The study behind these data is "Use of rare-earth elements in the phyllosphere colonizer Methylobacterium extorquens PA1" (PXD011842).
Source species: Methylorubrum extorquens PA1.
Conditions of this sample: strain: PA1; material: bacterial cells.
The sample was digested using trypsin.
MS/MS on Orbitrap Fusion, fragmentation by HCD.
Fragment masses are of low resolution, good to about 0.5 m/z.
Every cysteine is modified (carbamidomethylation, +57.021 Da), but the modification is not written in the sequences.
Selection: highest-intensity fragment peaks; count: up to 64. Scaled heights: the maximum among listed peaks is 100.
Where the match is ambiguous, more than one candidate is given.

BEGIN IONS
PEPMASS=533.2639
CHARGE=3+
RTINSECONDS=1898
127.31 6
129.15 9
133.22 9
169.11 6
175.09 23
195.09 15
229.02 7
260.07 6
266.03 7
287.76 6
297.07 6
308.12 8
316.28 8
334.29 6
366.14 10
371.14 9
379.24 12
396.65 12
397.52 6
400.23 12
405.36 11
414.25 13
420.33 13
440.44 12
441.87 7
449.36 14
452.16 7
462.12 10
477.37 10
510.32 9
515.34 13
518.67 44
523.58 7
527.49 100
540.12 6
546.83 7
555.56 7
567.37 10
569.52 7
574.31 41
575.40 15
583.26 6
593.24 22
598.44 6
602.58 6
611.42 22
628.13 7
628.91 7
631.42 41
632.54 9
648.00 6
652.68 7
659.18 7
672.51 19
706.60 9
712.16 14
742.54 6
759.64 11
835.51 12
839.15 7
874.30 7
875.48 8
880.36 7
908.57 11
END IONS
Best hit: GHLAMTIDQGPSQSR
Confidence in the match: 99%
Modifications: none
Theoretical neutral mass: 1596.7678 Da
Share of listed intensity explained: 42%
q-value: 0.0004
Neutral mass: 1596.770 Da
Residues the ladder does not order: G1-H2, I7-D8, S12-S14
Peak labels:
175.09 → y1
195.09 → b2
287.76 → y5++
308.12 → b3
316.28 → y6++
379.24 → b4
420.33 → b8++
477.37 → y4
510.32 → b5
527.49 → prec-H2O+++
574.31 → y5
575.40 → y5 iso1
611.42 → b6
631.42 → y6
632.54 → y6 iso1